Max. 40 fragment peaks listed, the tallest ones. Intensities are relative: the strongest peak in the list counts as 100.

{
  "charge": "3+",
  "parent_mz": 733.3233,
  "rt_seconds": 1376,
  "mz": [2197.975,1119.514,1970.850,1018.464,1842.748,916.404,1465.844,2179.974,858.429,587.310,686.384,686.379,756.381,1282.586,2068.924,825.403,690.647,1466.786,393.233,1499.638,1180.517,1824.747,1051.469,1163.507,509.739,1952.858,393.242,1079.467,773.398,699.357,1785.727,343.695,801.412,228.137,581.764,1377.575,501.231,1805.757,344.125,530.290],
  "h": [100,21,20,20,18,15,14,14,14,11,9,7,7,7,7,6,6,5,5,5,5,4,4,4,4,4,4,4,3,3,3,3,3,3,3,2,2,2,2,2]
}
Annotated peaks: 2197.98 = precursor, 1119.51 = y10, 1970.85 = y18, 1018.46 = y9, 1842.75 = y17, 916.40 = b10, 858.43 = y8, 587.31 = y5, 686.38 = y6, 756.38 = b9, 1282.59 = y11, 690.65 = y19^3, 393.23 = y3, 1499.64 = y13, 1180.52 = b12, 1824.75 = y17-18, 1051.47 = a11, 509.74 = y9^2, 1079.47 = b11, 699.36 = b8, 1785.73 = y16, 343.70 = y6^2, 801.41 = y7, 228.14 = b3, 581.76 = b12-18^2, 1805.76 = b18, 344.13 = int(GGND), 530.29 = y4
ID: GAVKGGNDGC[+57.0215]YTC[+57.0215]GDVGHFAR
Posterior probability: 99%
Elemental formula: C90H136N30O31S2
Precursor error: +2.3 ppm
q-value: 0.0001

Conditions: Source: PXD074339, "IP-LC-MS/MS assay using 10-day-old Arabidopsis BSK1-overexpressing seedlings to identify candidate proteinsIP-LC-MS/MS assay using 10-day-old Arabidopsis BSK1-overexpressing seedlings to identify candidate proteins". Species sampled: Arabidopsis thaliana. Sample conditions: material: seedlings; time: 10 days; extract: anti-GFP immunoprecipitation. The enzyme used for digestion was trypsin. Setup: timsTOF Pro, CID.